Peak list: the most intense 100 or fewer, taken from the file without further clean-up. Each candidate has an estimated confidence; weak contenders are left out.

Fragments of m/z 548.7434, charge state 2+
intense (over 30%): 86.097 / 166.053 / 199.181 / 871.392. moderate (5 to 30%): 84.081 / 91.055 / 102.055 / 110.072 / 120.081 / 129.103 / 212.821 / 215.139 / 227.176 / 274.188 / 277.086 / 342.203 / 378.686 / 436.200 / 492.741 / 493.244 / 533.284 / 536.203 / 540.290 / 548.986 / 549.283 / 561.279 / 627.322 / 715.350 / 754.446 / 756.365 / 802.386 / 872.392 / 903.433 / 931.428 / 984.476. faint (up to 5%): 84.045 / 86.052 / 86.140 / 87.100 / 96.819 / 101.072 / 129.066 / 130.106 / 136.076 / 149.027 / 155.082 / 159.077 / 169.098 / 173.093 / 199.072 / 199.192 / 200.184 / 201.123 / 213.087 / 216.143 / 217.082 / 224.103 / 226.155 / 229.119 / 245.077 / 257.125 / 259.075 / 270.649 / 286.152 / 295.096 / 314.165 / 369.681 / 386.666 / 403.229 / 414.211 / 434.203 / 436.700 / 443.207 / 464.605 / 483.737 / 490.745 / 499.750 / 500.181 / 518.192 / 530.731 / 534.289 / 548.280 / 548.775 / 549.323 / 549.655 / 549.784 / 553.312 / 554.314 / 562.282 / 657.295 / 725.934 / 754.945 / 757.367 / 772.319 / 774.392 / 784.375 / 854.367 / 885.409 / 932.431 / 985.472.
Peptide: REQFPGSEM[Oxidation] [very strong]
PTMs: oxidation on M9; Precursor error: +6.1 ppm; Bonds covered: 6 of 8; Protein: Unconventional myosin-X (MYO10, Q9HD67); Species: Homo sapiens; Observed mass: 1095.472 Da; Order taken from the database: R1-E2, P5-G6
What each peak is: 84.045 [imm(E-H2O)] | 101.072 [imm(Q)] | 102.055 [imm(E)] | 120.081 [imm(F)] | 166.053 [y1] | 277.086 [y2-H2O] | 286.152 [b2] | 295.096 [y2] | 414.211 [b3] | 518.192 [y5-H2O] | 533.284 [a4] | 534.289 [a4 M+1] | 536.203 [y5] | 561.279 [b4] | 562.282 [b4 M+1] | 715.350 [b6] | 774.392 [a7] | 784.375 [b7-H2O] | 802.386 [b7] | 903.433 [a8] | 931.428 [b8] | 932.431 [b8 M+1]

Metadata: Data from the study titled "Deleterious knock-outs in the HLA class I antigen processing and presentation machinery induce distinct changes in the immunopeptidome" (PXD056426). The sample material stems from Homo sapiens. Sample conditions: strain: HAP1; material: cultured cells; extract: HLA class I immunopeptides (W6/32 immunoprecipitation). The peptides were analyzed without enzymatic digestion. Data were collected with HCD fragmentation on Q Exactive HF.